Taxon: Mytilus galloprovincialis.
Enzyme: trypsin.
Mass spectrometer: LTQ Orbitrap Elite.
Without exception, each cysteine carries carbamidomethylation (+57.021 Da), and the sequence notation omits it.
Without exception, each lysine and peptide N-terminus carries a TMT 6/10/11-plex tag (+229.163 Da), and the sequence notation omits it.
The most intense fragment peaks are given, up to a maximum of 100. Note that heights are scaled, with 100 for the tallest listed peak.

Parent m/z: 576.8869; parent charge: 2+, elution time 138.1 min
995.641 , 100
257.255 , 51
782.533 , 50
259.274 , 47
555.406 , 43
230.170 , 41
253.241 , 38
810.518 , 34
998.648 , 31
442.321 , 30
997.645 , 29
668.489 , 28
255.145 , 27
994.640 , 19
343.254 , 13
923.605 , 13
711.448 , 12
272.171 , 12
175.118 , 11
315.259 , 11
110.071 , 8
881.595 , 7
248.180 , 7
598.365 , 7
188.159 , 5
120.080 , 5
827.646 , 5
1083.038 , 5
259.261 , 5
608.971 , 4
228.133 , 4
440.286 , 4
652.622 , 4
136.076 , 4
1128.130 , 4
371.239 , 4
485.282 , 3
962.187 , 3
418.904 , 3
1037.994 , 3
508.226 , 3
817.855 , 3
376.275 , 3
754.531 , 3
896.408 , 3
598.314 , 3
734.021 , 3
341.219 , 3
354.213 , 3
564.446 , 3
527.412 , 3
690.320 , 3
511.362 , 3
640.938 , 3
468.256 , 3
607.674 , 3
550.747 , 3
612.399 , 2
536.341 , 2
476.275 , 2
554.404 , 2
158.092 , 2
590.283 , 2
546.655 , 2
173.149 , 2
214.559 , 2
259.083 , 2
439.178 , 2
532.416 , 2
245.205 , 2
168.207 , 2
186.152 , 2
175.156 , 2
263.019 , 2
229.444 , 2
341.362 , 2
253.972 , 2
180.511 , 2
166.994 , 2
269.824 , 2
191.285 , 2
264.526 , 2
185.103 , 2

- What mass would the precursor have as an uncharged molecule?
  Taking the proton mass 1.00728 off the m/z and then multiplying by 2 gives 1151.759 Da.

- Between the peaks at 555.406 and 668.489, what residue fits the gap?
  gap=113.083; residue=leucine or isoleucine (L/I); residue mass=113.084

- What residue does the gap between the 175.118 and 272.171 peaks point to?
  The residue matching the gap of 97.053 is proline (P), residue mass 97.053.

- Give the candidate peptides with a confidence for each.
  LVIINVPR (99%)

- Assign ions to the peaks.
  175.118 (y1+ +R) | 272.171 (y2+ +P) | 371.239 (y3+ +V) | 485.282 (y4+ +N) | 598.365 (y5+ +I) | 711.448 (y6+ +I) | 810.518 (y7+ +V) | 343.254 (b1+ +L) | 442.321 (b2+ +V) | 555.406 (b3+ +I) | 668.489 (b4+ +I) | 782.533 (b5+ +N) | 881.595 (b6+ +V) | 158.092 (y1-NH3+) | 255.145 (y2-NH3+) | 354.213 (y3-NH3+) | 468.256 (y4-NH3+) | 315.259 (a1+) | 527.412 (a3+) | 341.219 (internal IIN) | 440.286 (internal VIIN) | 230.170 (intact tag)

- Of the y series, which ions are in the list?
  y1, y2, y3, y4, y5, y6 and y7.